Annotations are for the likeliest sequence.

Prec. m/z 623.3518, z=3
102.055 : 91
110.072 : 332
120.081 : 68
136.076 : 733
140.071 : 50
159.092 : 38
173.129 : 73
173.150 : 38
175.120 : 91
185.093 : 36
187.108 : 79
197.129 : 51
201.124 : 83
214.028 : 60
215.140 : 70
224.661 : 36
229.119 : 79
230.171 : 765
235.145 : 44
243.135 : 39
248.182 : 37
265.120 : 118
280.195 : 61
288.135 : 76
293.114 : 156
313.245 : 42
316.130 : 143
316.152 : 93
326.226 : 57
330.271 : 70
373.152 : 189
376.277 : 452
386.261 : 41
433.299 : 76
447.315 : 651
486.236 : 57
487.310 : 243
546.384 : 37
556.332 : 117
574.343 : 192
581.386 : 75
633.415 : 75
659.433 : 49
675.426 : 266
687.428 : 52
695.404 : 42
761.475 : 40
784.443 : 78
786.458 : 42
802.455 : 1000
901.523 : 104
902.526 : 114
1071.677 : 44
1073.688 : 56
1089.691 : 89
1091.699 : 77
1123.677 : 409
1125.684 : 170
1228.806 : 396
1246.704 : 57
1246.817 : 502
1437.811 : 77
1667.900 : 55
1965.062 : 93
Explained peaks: 376.277 y1 +K[TMT6plex]; 447.315 y2 +A; 675.426 y4 +LD; 487.310 b2 +K[TMT6plex]E; 574.343 b3 +S; 687.428 b4 +L; 802.455 b5 +D; 901.523 b6 +V; 786.458 y5-H2O; 556.332 b3-H2O; 784.443 b5-H2O; 330.271 a1; 659.433 a4; 173.129 internal-SL-CO; 201.124 internal-SL; 215.140 internal-EL-CO; 229.119 internal-LD; 243.135 internal-EL; 265.120 internal-YE-CO; 293.114 internal-YE; 316.152 internal-SLD; 102.055 imm(E); 136.076 imm(Y); 230.171 whole tag; 902.526 b6 iso1
Candidate peptides:
1. K[TMT6plex]ESLDVYELDAK[TMT6plex] (fairly confident, 95%)
Mods: a TMT 6/10/11-plex tag on K1 and a TMT 6/10/11-plex tag on K12; Precursor mass error: -0.5 ppm; Explained intensity: 59%; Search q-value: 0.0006; Protein match: Acid ceramidase (ASAH1, Q13510); Position in protein: 299-310; Protein's organism: Homo sapiens; Precursor neutral mass: 1867.034 Da; Order taken from the database: K1-E2, Y7-E8, L9-D10

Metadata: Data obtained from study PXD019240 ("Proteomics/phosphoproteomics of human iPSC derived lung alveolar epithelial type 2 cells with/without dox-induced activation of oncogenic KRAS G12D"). Derived from Homo sapiens. Experimental condition: strain: iPSC line with NKX2-1 GFP and SFTPC tdTomato reporters; material: iPSC-derived alveolar epithelial type 2 cells; genotype: doxycycline-inducible KRAS G12D in AAVS1; extract: whole proteome; tmt mix: doxycycline vs vehicle. Protease: trypsin. Instrument = Q Exactive HF-X. Charge deconvolution was applied to those fragments whose charge was readable.